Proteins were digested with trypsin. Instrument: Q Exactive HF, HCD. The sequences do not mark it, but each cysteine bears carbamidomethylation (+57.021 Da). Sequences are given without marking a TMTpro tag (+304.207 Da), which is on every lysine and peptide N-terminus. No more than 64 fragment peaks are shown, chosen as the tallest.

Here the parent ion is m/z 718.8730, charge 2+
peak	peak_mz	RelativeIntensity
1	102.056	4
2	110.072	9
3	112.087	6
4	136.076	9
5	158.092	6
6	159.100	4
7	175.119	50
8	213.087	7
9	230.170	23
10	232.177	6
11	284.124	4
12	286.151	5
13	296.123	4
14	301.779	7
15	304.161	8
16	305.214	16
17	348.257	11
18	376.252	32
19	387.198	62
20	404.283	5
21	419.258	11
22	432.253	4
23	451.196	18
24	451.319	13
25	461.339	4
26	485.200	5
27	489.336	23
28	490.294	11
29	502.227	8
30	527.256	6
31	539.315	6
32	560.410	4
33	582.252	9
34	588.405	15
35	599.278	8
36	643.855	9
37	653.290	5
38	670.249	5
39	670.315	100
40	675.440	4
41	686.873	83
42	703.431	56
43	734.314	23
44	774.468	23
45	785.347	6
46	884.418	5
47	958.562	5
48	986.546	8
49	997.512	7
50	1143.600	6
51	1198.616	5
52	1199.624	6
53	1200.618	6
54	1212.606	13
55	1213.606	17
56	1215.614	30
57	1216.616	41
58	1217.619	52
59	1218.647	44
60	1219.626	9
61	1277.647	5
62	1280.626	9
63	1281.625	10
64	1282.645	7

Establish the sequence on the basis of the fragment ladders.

Precursor neutral mass is 1435.731 Da (m/z 718.8730, charge state 2+).

y ladder, starting at 19.018 for water plus a proton, read from the C-terminus:
y1 175.119: +156.101 = R
y2 304.161: +129.042 = E
y3 451.196: +147.035 = M(+15.99)
y? 734.314: +283.118 = tentatively P + W, order unknown
Gap from the last y ion to MH+: 702.42 = an unresolved gap

b series, N-terminal residue first, counted from a proton (1.007):
b1 376.252: +375.245 = A with the terminal +304.21
b2 489.336: +113.084 = L/I
b3 588.405: +99.069 = V
b4 703.431: +115.026 = D
b5 774.468: +71.037 = A
b7 986.546: +212.078 = tentatively D + P, order unknown
Between the last b ion and the whole peptide (MH+ - H2O): 432.18 = an unresolved gap

These steps get as far as ALVDA(212.078 Da)M[+15.9949]ER, leaving the gaps open. Each L may be isoleucine.

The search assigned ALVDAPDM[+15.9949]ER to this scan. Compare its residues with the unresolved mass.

212.078 Da is PD, whose residues add up to 212.080.
Its calculated mass is 1435.730 Da, and the precursor gives 1435.731.

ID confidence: 99%
Matched peaks:
ion	m/z
immonium E	102.056
immonium R-17	112.087
y1-17	158.092
y1	175.119
internal DAP	284.124
y2-18	286.151
y2	304.161
intact tag	305.214
a1	348.257
b1	376.252
y3-64	387.198
y3	451.196
a2	461.339
b2	489.336
y4-64	502.227
a3	560.410
b3	588.405
y5-64	599.278
y6-64	670.315
a4	675.440
precursor-64^2+	686.873
b4	703.431
y6	734.314
b5	774.468
y7-64	785.347
b7	986.546